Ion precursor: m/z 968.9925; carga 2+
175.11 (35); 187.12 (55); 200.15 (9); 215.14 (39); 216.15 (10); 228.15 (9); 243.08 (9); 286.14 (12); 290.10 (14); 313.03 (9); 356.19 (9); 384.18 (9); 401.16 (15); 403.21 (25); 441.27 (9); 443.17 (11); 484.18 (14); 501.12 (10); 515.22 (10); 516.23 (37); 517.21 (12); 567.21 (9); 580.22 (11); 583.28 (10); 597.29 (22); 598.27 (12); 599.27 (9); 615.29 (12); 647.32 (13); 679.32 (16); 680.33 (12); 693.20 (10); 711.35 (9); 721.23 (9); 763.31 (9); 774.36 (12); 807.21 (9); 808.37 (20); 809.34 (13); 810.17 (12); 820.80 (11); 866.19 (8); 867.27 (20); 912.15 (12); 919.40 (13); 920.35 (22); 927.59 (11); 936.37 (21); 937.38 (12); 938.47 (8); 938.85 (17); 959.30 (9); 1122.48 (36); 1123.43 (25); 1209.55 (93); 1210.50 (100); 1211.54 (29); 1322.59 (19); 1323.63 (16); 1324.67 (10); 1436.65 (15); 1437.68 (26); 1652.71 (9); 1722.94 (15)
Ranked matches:
* TIASQNISWQEYLIDR, secure
Mods: none
Mass error: +0.7 ppm
Bond coverage: 13 of 15
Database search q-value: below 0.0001
Neutral mass: 1935.970 Da
Identified fragments:
- y9, 1209.55
- a2, 187.12
- b2, 215.14
- y4, 516.23
- y8, 1122.48
- y1, 175.11
- y3, 403.21
- y8 13C, 1123.43
- b6-H2O, 597.29
- y7, 936.37
- y6, 808.37
- y10, 1322.59
- y10 13C, 1323.63
- y5, 679.32
- y11, 1436.65
- y14, 1722.94
- y2, 290.10
- b5-NH3, 484.18
- y7-NH3, 919.40
- y6 13C, 809.34
- y7 13C, 937.38
- y4 13C, 517.21
- b6, 615.29
- b3, 286.14
- b5, 501.12
- b7-NH3, 711.35

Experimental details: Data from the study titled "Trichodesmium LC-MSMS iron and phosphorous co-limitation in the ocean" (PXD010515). Taxonomy: Trichodesmium erythraeum IMS101. Experimental condition: strain: IMS101. The enzyme used for digestion was trypsin. These spectra were measured on Orbitrap Fusion. Fragment tolerance: 0.5 m/z.